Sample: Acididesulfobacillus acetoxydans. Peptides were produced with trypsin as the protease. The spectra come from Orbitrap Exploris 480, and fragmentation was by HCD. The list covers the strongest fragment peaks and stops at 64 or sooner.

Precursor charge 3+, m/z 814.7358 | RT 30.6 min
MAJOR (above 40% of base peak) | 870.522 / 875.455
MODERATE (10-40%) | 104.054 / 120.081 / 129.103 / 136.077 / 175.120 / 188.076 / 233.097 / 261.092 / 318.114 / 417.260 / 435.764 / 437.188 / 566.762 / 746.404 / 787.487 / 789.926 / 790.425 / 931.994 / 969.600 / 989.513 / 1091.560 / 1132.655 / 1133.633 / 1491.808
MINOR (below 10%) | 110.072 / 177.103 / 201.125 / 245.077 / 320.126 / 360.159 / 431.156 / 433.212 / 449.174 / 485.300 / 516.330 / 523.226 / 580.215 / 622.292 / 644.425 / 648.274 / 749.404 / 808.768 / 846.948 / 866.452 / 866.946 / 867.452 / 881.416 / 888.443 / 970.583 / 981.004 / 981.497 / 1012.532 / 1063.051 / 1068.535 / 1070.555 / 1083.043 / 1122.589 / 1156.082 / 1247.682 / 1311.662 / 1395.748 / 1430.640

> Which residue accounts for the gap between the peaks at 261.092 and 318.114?
The gap amounts to 57.022; the matching residue is glycine (G) at residue mass 57.021.

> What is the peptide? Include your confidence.
MEGFDLGNSPFDYVPEKVGGKR
Confidence: 0.99

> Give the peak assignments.
175.120  y1 +R
417.260  y4 +GGK
516.330  y5 +V
644.425  y6 +K
870.522  y8 +PE
435.764  y8++
969.600  y9 +V
485.300  y9++
1132.655  y10 +Y
1247.682  y11 +D
1491.808  y13 +PF
746.404  y13++
789.926  y14++ +S
846.948  y15++ +N
875.455  y16++ +G
931.994  y17++ +L
989.513  y18++ +D
1063.051  y19++ +F
1091.560  y20++ +G
1156.082  y21++ +E
261.092  b2 +ME
318.114  b3 +G
580.215  b5 +FD
866.452  y16-H2O++
866.946  y16-NH3++
981.004  y18-NH3++
1083.043  y20-NH3++
233.097  a2
320.126  int(GFD)
360.159  int(PFD)
433.212  int(GFDL)
523.226  int(PFDY)
622.292  int(PFDYV)
104.054  imm M
120.081  imm F
136.077  imm Y
790.425  y14++ M+1
867.452  y16-NH3++ M+1

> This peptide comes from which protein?
Probable 2-phosphosulfolactate phosphatase (comB, A0A8S0Y060), residues 103 to 124.

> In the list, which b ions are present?
b2, b3 and b5.